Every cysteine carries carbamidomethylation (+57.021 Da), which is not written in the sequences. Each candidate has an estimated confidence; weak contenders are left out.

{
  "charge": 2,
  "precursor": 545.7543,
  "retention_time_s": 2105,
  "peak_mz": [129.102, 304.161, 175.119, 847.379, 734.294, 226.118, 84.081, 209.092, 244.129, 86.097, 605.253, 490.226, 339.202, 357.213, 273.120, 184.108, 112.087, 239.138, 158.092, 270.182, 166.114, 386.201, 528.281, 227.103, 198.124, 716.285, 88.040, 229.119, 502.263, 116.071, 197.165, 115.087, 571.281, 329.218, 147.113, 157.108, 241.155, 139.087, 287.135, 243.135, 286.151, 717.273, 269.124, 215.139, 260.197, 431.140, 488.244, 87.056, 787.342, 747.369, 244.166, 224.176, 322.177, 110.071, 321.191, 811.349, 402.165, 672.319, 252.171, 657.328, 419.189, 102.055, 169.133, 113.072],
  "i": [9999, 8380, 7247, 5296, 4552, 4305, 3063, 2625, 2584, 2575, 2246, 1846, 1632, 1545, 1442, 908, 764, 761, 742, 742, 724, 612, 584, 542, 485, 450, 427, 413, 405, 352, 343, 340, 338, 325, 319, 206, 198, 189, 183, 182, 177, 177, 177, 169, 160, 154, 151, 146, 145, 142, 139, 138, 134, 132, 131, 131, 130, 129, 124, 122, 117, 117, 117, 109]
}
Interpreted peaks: y2 at 304.161; y1 at 175.119; y7 at 847.379; y6 at 734.294; b2-H2O at 226.118; immonium K-NH3 at 84.081; b2 at 244.129; immonium L/I at 86.097; y5 at 605.253; y4 at 490.226; b3-H2O at 339.202; b3 at 357.213; immonium R-NH3 at 112.087; y1-NH3 at 158.092; b2-NH3 at 227.103; y6-H2O at 716.285; a1 at 88.040; a3 at 329.218; y1-H2O at 157.108; y2-NH3 at 287.135; int(LE) at 243.135; y2-H2O at 286.151; y6-NH3 at 717.273; int(LE-CO) at 215.139; int(EDAD) at 431.140; y8²⁺ at 488.244; b7 at 787.342; y3-NH3 at 402.165; b6 at 672.319; y3 at 419.189; immonium E at 102.055
Match: DKLEDADER, near certain, 99%
Explained intensity: 68% | Bond coverage: 8 of 8 | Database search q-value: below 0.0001

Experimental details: The sample was taken from Glycine max. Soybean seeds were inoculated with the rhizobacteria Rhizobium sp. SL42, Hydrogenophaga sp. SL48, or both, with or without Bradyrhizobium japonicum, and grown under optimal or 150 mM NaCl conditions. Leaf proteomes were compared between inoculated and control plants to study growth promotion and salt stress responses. Sample details: material: leaf; setting: growth chamber, vermiculite; time: 28 days after planting. The protease here was trypsin. Data were collected on Q Exactive HF.